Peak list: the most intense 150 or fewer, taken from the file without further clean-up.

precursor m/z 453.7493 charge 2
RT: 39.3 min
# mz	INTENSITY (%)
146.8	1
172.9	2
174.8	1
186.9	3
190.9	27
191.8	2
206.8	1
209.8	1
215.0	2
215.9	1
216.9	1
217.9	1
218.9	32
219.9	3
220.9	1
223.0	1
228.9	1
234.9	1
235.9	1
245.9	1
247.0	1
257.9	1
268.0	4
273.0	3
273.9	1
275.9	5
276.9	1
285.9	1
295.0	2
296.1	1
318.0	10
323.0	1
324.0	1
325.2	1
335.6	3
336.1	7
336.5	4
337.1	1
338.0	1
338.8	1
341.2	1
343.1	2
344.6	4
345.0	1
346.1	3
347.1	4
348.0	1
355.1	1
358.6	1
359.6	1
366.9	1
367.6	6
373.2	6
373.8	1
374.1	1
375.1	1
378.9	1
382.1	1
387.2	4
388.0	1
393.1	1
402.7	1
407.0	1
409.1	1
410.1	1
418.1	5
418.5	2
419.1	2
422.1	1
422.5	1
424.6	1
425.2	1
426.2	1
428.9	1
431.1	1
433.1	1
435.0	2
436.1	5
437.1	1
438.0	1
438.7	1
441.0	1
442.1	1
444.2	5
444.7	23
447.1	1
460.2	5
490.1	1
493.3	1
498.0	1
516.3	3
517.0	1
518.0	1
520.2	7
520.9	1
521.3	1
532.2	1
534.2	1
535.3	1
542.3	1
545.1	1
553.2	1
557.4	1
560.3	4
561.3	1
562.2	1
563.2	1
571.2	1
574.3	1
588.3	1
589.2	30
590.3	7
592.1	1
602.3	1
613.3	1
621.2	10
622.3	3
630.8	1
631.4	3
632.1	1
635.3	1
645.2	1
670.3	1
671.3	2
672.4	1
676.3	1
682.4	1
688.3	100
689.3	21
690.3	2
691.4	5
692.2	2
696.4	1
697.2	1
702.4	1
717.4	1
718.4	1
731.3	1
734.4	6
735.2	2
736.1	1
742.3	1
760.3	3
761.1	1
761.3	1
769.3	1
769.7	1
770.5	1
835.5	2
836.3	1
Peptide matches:
1) AFVELAEK: 99%
Chemical formula: C42H67N9O13
Monoisotopic mass: 905.4858 Da
Explained intensity: 59%
Fragment assignments:
275.9  y2
347.1  y3
460.2  y4
589.2  y5
688.3  y6
344.6  y6++
418.1  y7++
218.9  b2
318.0  b3
560.3  b5
631.4  b6
760.3  b7
190.9  a2
444.7  prec-H2O++
561.3  b5 isotope
590.3  y5 isotope
689.3  y6 isotope

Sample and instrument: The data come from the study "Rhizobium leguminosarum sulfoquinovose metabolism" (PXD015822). Sample: Rhizobium cf. leguminosarum. Experimental condition: material: whole cell lysate; treatment: sulfoquinovose. The protease here was trypsin. Acquisition: CID on LTQ Orbitrap Elite. Fragments were measured at unit resolution, so match them within 0.5 m/z.